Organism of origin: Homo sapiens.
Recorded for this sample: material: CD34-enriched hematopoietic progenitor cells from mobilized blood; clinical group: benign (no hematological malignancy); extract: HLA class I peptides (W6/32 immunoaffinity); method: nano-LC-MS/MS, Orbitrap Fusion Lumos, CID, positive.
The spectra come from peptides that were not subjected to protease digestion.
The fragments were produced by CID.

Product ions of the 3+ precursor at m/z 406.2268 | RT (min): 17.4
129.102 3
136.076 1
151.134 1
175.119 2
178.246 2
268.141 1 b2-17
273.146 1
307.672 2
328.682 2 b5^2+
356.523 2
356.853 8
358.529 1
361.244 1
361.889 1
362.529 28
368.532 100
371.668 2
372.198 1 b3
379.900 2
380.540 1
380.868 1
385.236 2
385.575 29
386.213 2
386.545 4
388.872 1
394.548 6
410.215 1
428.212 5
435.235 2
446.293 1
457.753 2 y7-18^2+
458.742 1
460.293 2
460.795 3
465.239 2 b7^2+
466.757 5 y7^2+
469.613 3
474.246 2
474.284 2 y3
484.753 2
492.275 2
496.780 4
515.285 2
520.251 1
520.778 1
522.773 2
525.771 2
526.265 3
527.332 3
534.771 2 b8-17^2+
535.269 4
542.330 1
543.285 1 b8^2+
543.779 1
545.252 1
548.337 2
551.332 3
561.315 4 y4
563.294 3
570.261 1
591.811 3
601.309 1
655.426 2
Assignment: QRSQRSWRL
P(correct): 90%
Close rivals: none in contention
Modified residues: none
Molecular formula: C51H85N21O14
Mass error: +0.1 ppm
Explained intensity: 7%
Cleavages seen: 6 of 8
Source protein: Integrin alpha-M (ITGAM, P11215)
Location: 837-845
Protein's organism: Homo sapiens
Residues whose order the peaks leave open: Q1-R2, Q4-R5